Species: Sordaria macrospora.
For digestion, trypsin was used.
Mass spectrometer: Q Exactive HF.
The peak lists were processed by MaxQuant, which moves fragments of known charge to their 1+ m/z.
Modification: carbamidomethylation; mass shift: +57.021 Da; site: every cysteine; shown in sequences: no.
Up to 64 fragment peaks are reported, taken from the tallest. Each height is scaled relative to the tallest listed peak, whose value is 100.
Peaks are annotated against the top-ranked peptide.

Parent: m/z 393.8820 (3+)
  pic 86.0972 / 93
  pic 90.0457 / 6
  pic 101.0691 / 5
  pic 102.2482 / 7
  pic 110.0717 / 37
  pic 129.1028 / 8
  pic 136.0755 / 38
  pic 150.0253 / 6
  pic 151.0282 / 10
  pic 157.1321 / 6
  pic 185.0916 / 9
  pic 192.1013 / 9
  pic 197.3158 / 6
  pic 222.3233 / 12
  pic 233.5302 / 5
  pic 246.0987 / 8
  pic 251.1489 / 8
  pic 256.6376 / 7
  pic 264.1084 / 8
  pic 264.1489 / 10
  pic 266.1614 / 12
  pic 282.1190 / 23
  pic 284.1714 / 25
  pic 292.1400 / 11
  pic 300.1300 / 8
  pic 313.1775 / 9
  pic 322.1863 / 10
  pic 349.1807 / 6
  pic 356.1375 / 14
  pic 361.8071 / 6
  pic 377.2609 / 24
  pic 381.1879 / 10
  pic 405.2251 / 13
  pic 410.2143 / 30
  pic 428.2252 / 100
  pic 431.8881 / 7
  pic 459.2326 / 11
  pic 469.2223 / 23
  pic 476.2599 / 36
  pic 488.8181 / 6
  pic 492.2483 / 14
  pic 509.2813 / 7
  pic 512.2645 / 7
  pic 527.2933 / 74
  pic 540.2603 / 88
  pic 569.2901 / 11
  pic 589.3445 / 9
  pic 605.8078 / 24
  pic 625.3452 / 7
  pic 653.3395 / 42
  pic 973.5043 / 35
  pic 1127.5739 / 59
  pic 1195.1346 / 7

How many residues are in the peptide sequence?
Residues: 11.

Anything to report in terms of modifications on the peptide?
Yes. To be listed: oxidation on M1.

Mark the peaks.
284.1714 = y2 +HK; 428.2252 = y4 +GS; 527.2933 = y5 +V; 264.1489 = y5++; 356.1375 = b3 +M(ox)AH; 469.2223 = b4 +L; 540.2603 = b5 +A; 653.3395 = b6 +I; 405.2251 = b8++ +VG; 129.1028 = y1-H2O; 266.1614 = y2-H2O; 410.2143 = y4-H2O; 509.2813 = y5-H2O; 292.1400 = b3-CH4SO; 476.2599 = b5-CH4SO; 589.3445 = b6-CH4SO; 512.2645 = a5; 625.3452 = a6; 251.1489 = HL internal; 264.1084 = GSH-H2O internal; 282.1190 = GSH internal; 322.1863 = AHL internal; 381.1879 = VGSH internal; 86.0972 = imm. L/I; 110.0717 = imm. H

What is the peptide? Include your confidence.
1) M(ox)AHLAIVGSHK: 98%

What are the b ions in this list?
b3, b4, b5, b6 and b8.

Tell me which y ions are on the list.
y2, y4 and y5.